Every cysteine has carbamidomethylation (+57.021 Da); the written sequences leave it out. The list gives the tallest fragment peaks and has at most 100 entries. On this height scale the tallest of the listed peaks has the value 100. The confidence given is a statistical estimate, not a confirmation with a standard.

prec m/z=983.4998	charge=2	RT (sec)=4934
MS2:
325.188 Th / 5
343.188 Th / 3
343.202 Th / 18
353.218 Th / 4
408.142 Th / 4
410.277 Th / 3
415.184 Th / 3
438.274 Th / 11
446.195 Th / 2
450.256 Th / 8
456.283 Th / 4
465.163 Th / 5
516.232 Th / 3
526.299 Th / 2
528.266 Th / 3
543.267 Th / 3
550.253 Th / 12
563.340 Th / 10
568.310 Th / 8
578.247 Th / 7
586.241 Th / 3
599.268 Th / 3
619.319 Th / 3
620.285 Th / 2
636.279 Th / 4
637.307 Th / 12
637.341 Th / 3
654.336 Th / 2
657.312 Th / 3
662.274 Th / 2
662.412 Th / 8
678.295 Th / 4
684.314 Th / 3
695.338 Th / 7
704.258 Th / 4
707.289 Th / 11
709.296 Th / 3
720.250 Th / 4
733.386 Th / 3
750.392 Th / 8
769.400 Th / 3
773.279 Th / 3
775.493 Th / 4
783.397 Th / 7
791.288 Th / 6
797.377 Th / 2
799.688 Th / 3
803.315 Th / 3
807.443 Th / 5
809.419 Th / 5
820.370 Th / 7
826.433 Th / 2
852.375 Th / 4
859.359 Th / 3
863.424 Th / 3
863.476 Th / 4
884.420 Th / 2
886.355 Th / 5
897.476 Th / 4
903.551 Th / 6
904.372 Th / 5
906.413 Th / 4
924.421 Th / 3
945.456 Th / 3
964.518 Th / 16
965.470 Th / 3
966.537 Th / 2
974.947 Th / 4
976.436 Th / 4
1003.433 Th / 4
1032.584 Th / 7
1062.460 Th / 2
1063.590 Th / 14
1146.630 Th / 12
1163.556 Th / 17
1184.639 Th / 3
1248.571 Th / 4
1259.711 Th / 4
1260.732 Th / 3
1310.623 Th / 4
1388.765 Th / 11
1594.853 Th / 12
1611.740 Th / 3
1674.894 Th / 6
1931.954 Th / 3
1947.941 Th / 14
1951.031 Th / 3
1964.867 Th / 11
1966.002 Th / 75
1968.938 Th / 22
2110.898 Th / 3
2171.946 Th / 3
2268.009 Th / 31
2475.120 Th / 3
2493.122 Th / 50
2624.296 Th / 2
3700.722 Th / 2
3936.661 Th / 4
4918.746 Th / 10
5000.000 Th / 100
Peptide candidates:
* YEDGIEINEQIVITTTK (confidence 0.90)
PTMs: none | Molecular formula: C86H140N20O32 | Calculated mass: 1964.9943 Da | Precursor mass error: -4.7 ppm | Share of listed intensity explained: 25% | Bonds covered: 11 of 16 | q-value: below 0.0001 | Neutral mass: 1964.985 Da | Stretches of unproven order: Y1-D3, T14-K17
Labelled peaks:
- b(3), 408.14
- y(4), 450.26
- b(4), 465.16
- a(5), 550.25
- y(5), 563.34
- b(5), 578.25
- y(6), 662.41
- b(6), 707.29
- y(7), 775.49
- b(7), 820.37
- y(8), 903.55
- y(9), 1032.58
- y(10), 1146.63
- y(11), 1259.71
- y(12), 1388.77
- parent, 1966.00

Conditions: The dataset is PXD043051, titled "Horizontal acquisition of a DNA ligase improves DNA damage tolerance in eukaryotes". Material from Adineta vaga was analysed. The protease here was trypsin. Spectra from timsTOF Pro.